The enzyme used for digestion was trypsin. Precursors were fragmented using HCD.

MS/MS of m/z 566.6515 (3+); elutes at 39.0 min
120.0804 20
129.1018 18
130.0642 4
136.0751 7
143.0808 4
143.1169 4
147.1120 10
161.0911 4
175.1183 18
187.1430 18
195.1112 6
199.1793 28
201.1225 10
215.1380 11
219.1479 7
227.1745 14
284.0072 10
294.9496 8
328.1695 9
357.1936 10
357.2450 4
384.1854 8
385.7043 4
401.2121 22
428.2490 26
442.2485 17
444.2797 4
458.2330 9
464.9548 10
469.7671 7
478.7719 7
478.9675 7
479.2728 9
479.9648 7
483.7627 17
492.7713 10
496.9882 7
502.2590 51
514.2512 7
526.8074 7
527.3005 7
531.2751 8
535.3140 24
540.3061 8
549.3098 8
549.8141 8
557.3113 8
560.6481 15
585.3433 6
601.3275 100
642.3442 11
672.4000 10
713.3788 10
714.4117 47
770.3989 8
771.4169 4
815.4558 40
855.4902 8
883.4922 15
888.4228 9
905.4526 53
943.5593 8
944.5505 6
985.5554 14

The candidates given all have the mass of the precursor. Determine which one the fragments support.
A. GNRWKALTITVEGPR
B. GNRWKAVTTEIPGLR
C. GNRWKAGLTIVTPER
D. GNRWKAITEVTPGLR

C, peptide GNRWKAGLTIVTPER. b and y ions matched: 9 for A, 7 for B, 18 for C and 7 for D.

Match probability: 0.99
Fragment ions:
- 175.1183: y1
- 187.1430: internal-LT-CO
- 201.1225: internal-VT
- 215.1380: internal-LT
- 328.1695: b3
- 357.1936: b6^2+
- 384.1854: y3-NH3
- 385.7043: b7^2+
- 401.2121: y3
- 442.2485: b8^2+
- 483.7627: b9-H2O^2+
- 492.7713: b9^2+
- 502.2590: y4
- 514.2512: b4
- 540.3061: b10-H2O^2+
- 549.3098: b10^2+
- 549.8141: b10^2+ 13C
- 560.6481: precursor-H2O^3+
- 601.3275: y5
- 642.3442: b5
- 713.3788: b6
- 714.4117: y6
- 770.3989: b7
- 815.4558: y7
- 855.4902: a8
- 883.4922: b8
- 985.5554: y9